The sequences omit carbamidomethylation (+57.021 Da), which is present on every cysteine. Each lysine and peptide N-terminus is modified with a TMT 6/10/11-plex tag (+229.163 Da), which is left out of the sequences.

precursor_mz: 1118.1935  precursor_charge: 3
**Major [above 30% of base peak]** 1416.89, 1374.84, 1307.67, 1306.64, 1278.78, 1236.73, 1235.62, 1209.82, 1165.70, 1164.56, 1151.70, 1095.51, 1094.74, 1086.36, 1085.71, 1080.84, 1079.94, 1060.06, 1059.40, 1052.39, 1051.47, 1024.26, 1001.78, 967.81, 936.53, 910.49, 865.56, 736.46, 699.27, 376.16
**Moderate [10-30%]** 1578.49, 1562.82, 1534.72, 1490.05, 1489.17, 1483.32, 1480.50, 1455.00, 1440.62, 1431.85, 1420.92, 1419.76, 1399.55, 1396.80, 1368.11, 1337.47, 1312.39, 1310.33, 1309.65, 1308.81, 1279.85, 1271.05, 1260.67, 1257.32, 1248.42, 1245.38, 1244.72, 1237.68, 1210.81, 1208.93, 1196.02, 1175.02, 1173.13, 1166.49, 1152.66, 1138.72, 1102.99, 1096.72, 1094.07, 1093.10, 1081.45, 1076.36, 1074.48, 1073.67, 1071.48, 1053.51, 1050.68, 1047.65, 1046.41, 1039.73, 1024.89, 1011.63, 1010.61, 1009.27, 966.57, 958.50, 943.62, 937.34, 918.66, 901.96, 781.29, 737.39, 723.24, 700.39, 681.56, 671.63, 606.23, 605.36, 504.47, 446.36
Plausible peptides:
1. SEPSS(+79.97)PDHGSSAIEQDLAALDAEMTQK, probability 0.70
2. SEPS(+79.97)SPDHGSSAIEQDLAALDAEMTQK, probability 0.20
These differ only in where the modification sits.
Matched peaks for the first candidate:
376.16 → y1
446.36 → b2
605.36 → y3
699.27 → b5-H3PO4
736.46 → y4
737.39 → y4 13C
781.29 → b13++
865.56 → y5
918.66 → b16-H3PO4++
936.53 → y6
937.34 → y6 13C
958.50 → b16-H2O++
967.81 → b16++
1010.61 → b18-H3PO4++
1024.26 → b17++
1051.47 → y7
1059.40 → b18++
1085.71 → prec-H3PO4+++
1151.70 → b20++
1164.56 → y8
1165.70 → y8 13C
1208.93 → b21++
1235.62 → y9
1236.73 → y9 13C
1244.72 → b22++
1278.78 → y22++
1306.64 → y10
1307.67 → y10 13C
1374.84 → b24++
1419.76 → y11
1489.17 → b26++
1534.72 → y12

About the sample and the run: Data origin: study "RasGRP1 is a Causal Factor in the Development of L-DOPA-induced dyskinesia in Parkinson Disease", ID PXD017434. Taxon: Mus musculus. The study asks how striatal RasGRP1 contributes to L-DOPA-induced dyskinesia in a 6-hydroxydopamine lesioned mouse model of Parkinson disease. Striatum from wild type and RasGRP1 knockout mice treated with L-DOPA was analysed by TMT-labelled phosphoproteomics, with both genotypes multiplexed in each plex. The peptides result from digestion with trypsin. Instrument and fragmentation method: Orbitrap Fusion, CID. Fragment tolerance: 0.5 m/z.